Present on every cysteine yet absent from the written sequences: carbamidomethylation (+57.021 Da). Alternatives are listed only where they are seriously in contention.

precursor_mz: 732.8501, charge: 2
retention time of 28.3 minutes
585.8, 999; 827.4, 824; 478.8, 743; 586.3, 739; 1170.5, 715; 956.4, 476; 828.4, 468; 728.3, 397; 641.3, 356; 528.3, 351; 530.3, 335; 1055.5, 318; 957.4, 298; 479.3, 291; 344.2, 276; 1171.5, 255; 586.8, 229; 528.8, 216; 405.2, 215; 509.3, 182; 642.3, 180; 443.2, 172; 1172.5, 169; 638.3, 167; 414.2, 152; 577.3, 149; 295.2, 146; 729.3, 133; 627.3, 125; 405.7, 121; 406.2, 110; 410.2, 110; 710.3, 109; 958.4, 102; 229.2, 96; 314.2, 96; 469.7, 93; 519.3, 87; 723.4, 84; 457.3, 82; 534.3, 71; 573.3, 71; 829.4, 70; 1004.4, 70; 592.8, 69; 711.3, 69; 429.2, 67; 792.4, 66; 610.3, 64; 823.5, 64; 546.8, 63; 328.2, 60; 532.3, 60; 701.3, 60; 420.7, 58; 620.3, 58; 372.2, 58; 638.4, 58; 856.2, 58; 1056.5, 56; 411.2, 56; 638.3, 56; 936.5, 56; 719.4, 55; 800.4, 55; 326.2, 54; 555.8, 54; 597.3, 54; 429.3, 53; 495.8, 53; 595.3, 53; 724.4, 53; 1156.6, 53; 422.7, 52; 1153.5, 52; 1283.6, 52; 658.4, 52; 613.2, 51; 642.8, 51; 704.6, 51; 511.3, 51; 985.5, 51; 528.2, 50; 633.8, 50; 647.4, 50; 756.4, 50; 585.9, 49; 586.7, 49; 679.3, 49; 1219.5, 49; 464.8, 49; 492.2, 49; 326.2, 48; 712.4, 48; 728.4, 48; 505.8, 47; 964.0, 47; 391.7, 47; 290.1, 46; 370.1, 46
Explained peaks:
* 295.2 = y_2
* 410.2 = y_3
* 509.3 = y_4
* 638.3 = y_5
* 530.3 = b_5
* 627.3 = b_6
* 314.2 = b_6^2+
* 728.3 = b_7
* 827.4 = b_8
* 414.2 = b_8^2+
* 956.4 = b_9
* 478.8 = b_9^2+
* 1055.5 = b_10
* 528.3 = b_10^2+
* 1170.5 = b_11
* 585.8 = b_11^2+
* 1283.6 = b_12
* 620.3 = y_5-H2O
* 719.4 = y_6-H2O
* 610.3 = b_6-NH3
* 710.3 = b_7-H2O
* 1153.5 = b_11-NH3
* 828.4 = b_8 M+1
* 957.4 = b_9 M+1
* 1056.5 = b_10 M+1
* 1171.5 = b_11 M+1
ID: DSRGNPTVEVDLY
Confidence in the match: high
Error: -2.4 ppm
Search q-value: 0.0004
Protein match: Gamma-enolase (ENO2, P09104)
Protein's organism: Homo sapiens
Precursor neutral mass: 1463.686 Da

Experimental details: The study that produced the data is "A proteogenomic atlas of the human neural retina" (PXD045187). Sampled organism(s): Homo sapiens. Recorded for this sample: material: neural retina; clinical group: healthy (no visual impairment). Proteolysis was carried out with chymotrypsin. Which instrument? timsTOF Pro 2. MS2 resolution: low (0.5 m/z tolerance).